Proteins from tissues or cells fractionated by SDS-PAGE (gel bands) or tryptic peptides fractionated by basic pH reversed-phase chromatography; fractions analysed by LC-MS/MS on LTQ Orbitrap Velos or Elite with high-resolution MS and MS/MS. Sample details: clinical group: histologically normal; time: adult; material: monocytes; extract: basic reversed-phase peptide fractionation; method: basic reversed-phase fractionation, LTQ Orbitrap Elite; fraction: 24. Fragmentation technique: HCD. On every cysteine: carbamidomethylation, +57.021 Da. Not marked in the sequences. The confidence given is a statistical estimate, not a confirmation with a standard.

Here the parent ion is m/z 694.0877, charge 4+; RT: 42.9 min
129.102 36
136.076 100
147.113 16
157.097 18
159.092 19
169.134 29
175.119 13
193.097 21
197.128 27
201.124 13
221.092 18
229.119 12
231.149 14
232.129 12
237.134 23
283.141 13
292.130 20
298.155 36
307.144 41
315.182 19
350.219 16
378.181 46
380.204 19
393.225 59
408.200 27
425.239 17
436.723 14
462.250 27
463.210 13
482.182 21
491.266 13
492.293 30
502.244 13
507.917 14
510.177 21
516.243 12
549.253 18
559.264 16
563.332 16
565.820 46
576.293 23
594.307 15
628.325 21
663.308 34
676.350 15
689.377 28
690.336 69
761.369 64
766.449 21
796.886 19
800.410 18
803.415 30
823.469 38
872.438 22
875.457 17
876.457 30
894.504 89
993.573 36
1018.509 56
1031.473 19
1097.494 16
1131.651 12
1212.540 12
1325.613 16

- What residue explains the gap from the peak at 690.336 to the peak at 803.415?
  The gap comes to 113.079. The residue that fits is leucine or isoleucine (L/I), residue mass 113.084.

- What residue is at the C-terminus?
  K, that is, lysine.

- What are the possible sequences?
  [Carbamyl]-LNHPGQISAGYAPVLDCHTAHIACK
Confidence: 99%

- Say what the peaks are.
  y1 147.113 | y2 307.144 | y3 378.181 | y4 491.266 | y5 628.325 | y7 800.410 | y9 1097.494 | y9^2+ 549.253 | y10 1212.540 | y11 1325.613 | y11^2+ 663.308 | y13^2+ 761.369 | y13^3+ 507.917 | y14^2+ 796.886 | b1 157.097 | b3 408.200 | b6 690.336 | b7 803.415 | b10 1018.509 | b8-18 872.438 | b8-18^2+ 436.723 | a1 129.102 | a3 380.204 | internal PV-28 169.134 | internal GY-28 193.097 | internal PV 197.128 | internal IS 201.124 | internal GY 221.092 | internal LD 229.119 | internal PGQ 283.141 | internal AGY 292.130 | internal AHIA 393.225 | internal PVLD 425.239 | imm. Y 136.076